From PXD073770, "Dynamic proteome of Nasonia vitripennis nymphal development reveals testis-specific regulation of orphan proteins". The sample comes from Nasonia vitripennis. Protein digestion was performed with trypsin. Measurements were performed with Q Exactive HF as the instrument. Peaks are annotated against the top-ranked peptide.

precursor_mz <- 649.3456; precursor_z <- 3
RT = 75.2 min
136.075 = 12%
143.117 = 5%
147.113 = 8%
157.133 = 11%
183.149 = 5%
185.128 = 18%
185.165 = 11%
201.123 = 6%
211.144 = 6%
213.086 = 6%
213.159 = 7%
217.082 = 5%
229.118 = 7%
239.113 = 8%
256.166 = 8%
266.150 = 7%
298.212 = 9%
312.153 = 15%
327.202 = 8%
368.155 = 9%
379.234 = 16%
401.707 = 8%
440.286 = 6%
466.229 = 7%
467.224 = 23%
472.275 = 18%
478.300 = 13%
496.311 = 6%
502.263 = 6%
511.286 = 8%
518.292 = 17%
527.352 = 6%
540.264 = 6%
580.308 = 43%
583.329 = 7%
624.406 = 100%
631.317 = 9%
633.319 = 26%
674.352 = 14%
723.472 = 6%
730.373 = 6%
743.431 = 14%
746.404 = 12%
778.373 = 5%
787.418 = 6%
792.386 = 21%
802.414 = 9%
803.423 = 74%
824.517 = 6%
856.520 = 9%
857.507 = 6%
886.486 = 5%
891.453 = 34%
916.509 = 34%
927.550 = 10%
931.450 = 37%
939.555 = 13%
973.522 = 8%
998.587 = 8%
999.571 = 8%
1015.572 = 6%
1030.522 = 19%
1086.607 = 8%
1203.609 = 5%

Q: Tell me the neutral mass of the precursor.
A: 1945.015 Da, which is the difference m/z − 1.00728 multiplied by 3.

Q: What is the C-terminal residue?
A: Lysine, written K.

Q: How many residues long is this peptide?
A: A total of 18 residues.

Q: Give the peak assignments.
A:
147.113 y1 +K
518.292 y5
633.319 y6 +D
746.404 y7 +I
803.423 y8 +G
916.509 y9 +L
1015.572 y10 +V
511.286 b5
674.352 b6 +Y
802.414 b7 +Q
401.707 b7 2+
931.450 b8 +E
466.229 b8 2+
1030.522 b9 +V
891.453 b17-H2O 2+
502.263 internal PLYQ
730.373 internal PLYQEV
136.075 Imm-Y

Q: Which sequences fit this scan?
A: DGKPLYQEVLGIDGNSIK
Probability: 0.99
Probable second peptide in the scan: THEVIPDVIDTVPPAIVK (3+), giving b2 239.113, b3 368.155, b4 467.224, y5 527.352, b5 580.308, y6 624.406, y7 723.472, b7 792.386, y8 824.517, y9 939.555